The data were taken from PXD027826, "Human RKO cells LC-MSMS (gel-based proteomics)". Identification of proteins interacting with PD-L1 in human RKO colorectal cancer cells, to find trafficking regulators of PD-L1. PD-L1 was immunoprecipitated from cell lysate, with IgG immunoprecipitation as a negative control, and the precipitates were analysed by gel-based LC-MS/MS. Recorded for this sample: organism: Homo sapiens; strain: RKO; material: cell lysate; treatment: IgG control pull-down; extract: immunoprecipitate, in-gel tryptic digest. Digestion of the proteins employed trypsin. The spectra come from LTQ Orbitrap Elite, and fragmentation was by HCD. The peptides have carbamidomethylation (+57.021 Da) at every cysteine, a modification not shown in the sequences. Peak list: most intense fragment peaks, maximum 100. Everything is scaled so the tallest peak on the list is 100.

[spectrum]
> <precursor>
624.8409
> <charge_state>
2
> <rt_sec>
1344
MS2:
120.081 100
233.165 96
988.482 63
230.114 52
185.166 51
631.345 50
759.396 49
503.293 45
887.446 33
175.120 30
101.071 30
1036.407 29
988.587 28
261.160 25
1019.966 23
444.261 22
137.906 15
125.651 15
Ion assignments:
- 175.120: y1+
- 503.293: y5+
- 631.345: y6+
- 759.396: y7+
- 887.446: y8+
- 988.482: y9+
- 261.160: b2+
- 233.165: a2+
- 230.114: internal-TQ
- 101.071: Q immonium
- 120.081: F immonium
Top hit: IFTQQQTGVAR [confident]
Mods: none; Precursor error: +4.0 ppm; Intensity explained: 76%; Cleavages seen: 6 of 10; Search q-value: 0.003